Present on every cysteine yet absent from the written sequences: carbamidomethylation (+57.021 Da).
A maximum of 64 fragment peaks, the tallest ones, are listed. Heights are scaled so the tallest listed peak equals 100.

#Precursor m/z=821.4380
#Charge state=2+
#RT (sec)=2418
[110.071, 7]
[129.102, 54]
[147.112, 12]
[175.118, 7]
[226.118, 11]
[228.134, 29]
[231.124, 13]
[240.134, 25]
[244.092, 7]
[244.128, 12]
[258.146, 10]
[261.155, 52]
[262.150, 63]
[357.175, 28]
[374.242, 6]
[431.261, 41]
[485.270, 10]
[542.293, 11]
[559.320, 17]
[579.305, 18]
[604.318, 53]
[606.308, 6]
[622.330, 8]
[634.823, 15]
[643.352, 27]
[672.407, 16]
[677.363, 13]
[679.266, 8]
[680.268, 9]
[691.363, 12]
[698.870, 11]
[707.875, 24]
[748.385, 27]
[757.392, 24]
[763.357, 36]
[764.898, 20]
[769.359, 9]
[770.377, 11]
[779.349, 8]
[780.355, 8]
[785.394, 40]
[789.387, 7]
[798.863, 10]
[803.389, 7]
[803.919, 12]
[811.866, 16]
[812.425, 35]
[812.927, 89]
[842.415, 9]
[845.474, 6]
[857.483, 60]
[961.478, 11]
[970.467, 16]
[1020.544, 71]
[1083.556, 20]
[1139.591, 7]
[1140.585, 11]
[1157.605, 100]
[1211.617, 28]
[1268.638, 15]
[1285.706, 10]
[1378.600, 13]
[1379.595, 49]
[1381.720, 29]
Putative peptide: LNEKHYGQLQGLNK [confident, 99%]
Formula: C72H116N22O22
Monoisotopic mass: 1640.8635 Da
Precursor error: -1.2 ppm
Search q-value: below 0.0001
Residues the ladder does not order: none
Fragment ions:
147.112	y1
261.155	y2
374.242	y3
431.261	y4
559.320	y5
672.407	y6
857.483	y8
1020.544	y9
1157.605	y10
579.305	y10²⁺
1285.706	y11
643.352	y11²⁺
707.875	y12²⁺
764.898	y13²⁺
228.134	b2
357.175	b3
485.270	b4
622.330	b5
785.394	b6
842.415	b7
970.467	b8
1083.556	b9
1211.617	b10
606.308	b10²⁺
1268.638	b11
634.823	b11²⁺
1381.720	b12
691.363	b12²⁺
748.385	b13²⁺
129.102	y1-H2O
244.128	y2-NH3
1140.585	y10-NH3
698.870	y12-H2O²⁺
604.318	b5-H2O
812.425	parent-H2O²⁺
812.927	parent-NH3²⁺
240.134	int EK-H2O
244.092	int NE
258.146	int EK
110.071	H immonium

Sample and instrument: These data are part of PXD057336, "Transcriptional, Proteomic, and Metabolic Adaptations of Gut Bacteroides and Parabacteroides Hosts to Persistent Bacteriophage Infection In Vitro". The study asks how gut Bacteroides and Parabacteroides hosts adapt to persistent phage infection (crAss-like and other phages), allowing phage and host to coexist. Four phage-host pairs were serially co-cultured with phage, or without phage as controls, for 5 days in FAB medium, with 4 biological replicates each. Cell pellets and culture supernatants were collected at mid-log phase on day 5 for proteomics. Digestion was done with trypsin. Instrument: Orbitrap Exploris 480, HCD.